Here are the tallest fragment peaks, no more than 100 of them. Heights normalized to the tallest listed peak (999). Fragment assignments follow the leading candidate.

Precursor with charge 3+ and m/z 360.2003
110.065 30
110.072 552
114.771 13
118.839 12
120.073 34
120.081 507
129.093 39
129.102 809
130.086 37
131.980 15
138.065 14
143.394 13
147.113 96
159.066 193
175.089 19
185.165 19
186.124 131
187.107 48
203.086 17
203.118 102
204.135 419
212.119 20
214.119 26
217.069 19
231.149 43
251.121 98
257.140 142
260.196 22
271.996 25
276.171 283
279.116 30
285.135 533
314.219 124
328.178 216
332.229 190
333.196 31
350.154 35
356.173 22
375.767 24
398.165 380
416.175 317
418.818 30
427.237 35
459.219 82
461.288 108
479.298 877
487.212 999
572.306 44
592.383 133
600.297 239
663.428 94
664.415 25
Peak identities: y1 at 147.113, y2 at 204.135, y3 at 332.229, y4 at 479.298, y5 at 592.383, b2 at 285.135, b3 at 416.175, b4 at 487.212, b5 at 600.297, y1-18 at 129.102, y1-17 at 130.086, y2-18 at 186.124, y2-17 at 187.107, y3-18 at 314.219, y4-18 at 461.288, b3-18 at 398.165, a2 at 257.140, a4 at 459.219, internal MA-28 at 175.089, internal MA at 203.086, internal FM-28 at 251.121, internal FK at 276.171, internal FM at 279.116, internal FMA at 350.154, immonium H at 110.072, immonium F at 120.081
Matches:
1. HFMAIFKGK 99%
Calculated mass: 1077.5794 Da
Intensity explained: 86%
Source protein: Advillin (AVIL, O75366)
Location: 484-492
Protein's organism: Homo sapiens
Precursor neutral mass: 1077.579 Da
Order not shown by the fragments: H1-F2

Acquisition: Sample: Homo sapiens. The proteins had been digested by trypsin. Fragmentation used: HCD.